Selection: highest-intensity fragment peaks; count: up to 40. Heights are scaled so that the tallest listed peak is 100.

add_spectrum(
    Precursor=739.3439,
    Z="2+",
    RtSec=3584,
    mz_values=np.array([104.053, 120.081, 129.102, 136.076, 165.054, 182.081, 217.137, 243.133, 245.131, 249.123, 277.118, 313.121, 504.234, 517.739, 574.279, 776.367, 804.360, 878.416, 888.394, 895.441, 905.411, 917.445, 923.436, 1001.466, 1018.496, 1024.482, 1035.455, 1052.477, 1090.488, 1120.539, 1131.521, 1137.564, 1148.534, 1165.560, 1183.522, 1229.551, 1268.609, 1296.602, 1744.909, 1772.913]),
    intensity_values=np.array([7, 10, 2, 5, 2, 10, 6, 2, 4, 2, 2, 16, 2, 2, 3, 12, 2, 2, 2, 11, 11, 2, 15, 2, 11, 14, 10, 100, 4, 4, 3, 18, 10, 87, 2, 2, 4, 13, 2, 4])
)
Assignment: FTERNQFELMY
Reliability: 99%
Modified residues: none
Elemental formula: C67H96N16O20S
Precursor error: +1.7 ppm
Intensity explained: 87%
Bonds covered: 6 of 10
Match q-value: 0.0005
Source protein: Huntingtin (HTT, P42858)
Residues: 2711-2721
Organism: Homo sapiens
Precursor neutral mass: 1476.673 Da
Residues whose order the peaks leave open: F1-T2, E3-Q6
Matched peaks: 1052.477: b8, 1165.560: b9, 1137.564: a9, 313.121: y2, 923.436: b7, 1024.482: a8, 1296.602: b10, 776.367: b6, 895.441: a7, 182.081: y1, 1035.455: b8-NH3, 1148.534: b9-NH3, 120.081: immonium F, 104.053: immonium M, 217.137: int(LM-CO), 136.076: immonium Y, 245.131: int(LM), 1268.609: a10, 574.279: b9-H2O++, 1229.551: y9, 277.118: int(FE), 243.133: int(EL), 517.739: b8-H2O++, 249.123: b2

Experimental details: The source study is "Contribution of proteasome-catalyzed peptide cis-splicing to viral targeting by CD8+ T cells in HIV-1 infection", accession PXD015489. Taxonomy: Homo sapiens. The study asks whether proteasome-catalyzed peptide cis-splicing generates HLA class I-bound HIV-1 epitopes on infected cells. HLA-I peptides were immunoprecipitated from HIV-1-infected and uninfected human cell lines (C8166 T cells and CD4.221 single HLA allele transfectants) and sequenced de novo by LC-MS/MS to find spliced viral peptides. Conditions of this sample: strain: C8166; material: T cell line cells; treatment: uninfected; extract: HLA class I-bound peptides (W6/32 immunoprecipitation). Peptides analyzed as is, no protease digest. The experiment used Orbitrap Fusion Lumos as its mass spectrometer.